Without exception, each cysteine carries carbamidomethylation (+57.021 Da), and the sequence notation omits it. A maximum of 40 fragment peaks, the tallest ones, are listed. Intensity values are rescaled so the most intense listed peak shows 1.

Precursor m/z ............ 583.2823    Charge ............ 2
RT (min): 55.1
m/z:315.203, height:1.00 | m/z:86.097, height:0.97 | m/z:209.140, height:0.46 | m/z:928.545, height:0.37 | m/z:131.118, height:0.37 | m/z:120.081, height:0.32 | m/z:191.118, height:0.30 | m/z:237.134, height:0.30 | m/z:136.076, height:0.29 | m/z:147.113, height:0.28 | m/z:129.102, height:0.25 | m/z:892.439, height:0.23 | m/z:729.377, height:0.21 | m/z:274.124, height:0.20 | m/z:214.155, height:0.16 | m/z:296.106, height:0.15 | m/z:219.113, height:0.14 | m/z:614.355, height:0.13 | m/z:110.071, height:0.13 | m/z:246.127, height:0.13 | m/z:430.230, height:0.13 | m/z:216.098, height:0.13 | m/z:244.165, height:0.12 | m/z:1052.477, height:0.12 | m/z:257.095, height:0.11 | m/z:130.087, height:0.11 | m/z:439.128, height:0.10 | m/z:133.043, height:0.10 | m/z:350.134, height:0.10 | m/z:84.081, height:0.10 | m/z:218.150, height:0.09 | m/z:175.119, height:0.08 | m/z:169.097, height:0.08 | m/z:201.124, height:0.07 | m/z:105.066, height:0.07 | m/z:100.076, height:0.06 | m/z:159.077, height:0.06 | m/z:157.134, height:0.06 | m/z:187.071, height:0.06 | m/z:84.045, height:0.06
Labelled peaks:
| m/z | ion |
|---|---|
| 147.113 | y1 |
| 218.150 | y2 |
| 315.203 | y3 |
| 430.230 | y4 |
| 614.355 | y6 |
| 729.377 | y7 |
| 892.439 | y8 |
| 1052.477 | y9 |
| 274.124 | b2 |
| 129.102 | y1-H2O |
| 130.087 | y1-NH3 |
| 201.124 | y2-NH3 |
| 246.127 | a2 |
| 159.077 | int(DA-CO) |
| 169.097 | int(PA) |
| 187.071 | int(DA) |
| 350.134 | int(YDA) |
| 439.128 | int(CYD) |
| 84.081 | K-NH3 immonium |
| 86.097 | L/I immonium |
| 133.043 | C(cam) immonium |
| 136.076 | Y immonium |
Candidates:
1. ICYDALDPAK, 99%
Elemental formula: C51H80N12O17S; Calculated mass: 1164.5485 Da; Precursor mass error: +1.3 ppm; Explained intensity: 59%; Bond coverage: 8 of 9; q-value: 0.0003; Neutral mass: 1164.550 Da; Order not fixed by the main ion series: A5-L6

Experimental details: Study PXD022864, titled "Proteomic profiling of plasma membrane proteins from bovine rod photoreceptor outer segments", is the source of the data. The study's record names Bos taurus and Mus musculus. Sample details: material: retina serial section; section number: 2. Protein cleavage by trypsin. These are HCD spectra acquired on Q Exactive HF.